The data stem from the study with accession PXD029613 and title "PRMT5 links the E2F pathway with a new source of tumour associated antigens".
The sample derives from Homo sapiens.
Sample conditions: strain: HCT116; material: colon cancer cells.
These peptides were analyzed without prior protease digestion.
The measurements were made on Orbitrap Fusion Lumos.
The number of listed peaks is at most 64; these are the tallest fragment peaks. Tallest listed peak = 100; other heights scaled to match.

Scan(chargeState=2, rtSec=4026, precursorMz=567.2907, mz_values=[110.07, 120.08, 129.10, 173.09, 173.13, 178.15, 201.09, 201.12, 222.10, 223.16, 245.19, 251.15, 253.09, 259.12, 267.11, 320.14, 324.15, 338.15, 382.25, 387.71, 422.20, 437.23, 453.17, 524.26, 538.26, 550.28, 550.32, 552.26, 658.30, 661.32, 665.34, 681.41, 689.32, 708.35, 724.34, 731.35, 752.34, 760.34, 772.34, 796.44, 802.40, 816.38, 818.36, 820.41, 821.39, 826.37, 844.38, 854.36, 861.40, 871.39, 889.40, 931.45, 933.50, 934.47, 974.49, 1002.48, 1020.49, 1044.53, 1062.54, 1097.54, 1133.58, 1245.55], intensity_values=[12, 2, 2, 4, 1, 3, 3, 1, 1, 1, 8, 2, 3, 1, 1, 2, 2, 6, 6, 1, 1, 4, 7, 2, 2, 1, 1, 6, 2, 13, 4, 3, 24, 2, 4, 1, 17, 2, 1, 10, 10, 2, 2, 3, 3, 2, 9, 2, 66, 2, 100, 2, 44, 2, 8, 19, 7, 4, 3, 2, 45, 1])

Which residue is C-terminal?
L/I, that is, leucine or isoleucine.

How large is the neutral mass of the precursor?
In daltons, 1132.567, from (m/z − 1.00728) × 2.

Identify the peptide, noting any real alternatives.
AEHDLWHII
Confidence: high, 99%

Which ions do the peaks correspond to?
110.07 [immonium H] | 173.09 [a2] | 201.09 [b2] | 223.16 [int(HI-CO)] | 245.19 [y2] | 251.15 [int(HI)] | 253.09 [int(HD)] | 267.11 [int(EH)] | 320.14 [b3-H2O] | 324.15 [int(WH)] | 338.15 [b3] | 382.25 [y3] | 437.23 [int(LWH)] | 453.17 [b4] | 550.32 [y4-H2O] | 552.26 [int(HDLW)] | 681.41 [y5] | 724.34 [a6] | 752.34 [b6] | 796.44 [y6] | 861.40 [a7] | 871.39 [b7-H2O] | 889.40 [b7] | 933.50 [y7] | 974.49 [a8] | 1002.48 [b8] | 1044.53 [y8-H2O] | 1062.54 [y8] | 1133.58 [p]

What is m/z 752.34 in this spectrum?
m/z: 752.34 | Ion: b6 | Description: the first 6 residues (AEHDLW), charge 1+

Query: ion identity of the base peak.
At m/z 889.40: b7, corresponding to the first 7 residues (AEHDLWH), charge 1+.